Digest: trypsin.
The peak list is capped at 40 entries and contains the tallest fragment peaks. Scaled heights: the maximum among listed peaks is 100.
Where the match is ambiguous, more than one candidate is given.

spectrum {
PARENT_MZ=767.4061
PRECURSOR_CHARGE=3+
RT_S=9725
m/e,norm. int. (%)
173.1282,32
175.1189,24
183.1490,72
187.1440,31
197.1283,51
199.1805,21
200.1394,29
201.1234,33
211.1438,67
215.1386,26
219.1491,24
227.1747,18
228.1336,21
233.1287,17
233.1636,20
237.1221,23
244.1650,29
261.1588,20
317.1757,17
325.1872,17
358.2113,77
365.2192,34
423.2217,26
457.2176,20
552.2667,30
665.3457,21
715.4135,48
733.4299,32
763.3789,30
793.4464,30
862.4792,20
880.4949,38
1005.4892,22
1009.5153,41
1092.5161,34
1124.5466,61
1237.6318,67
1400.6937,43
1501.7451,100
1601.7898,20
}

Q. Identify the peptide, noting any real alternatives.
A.
#1 LTQPIFVTYLDTDKIEFEK (confident)

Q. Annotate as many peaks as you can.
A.
187.1440: a2
197.1283: b2-H2O
215.1386: b2
325.1872: b3-H2O
358.2113: internal PIF
423.2217: y3
552.2667: y4
665.3457: y5
793.4464: y6
1009.5153: y8
1124.5466: y9
1237.6318: y10
1400.6937: y11
1501.7451: y12

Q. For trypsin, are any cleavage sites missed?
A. Yes: after K14 (1 in all).

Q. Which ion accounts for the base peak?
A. At m/z 1501.7451 the ion is y12, which denotes the last 12 residues (TYLDTDKIEFEK), charge 1+.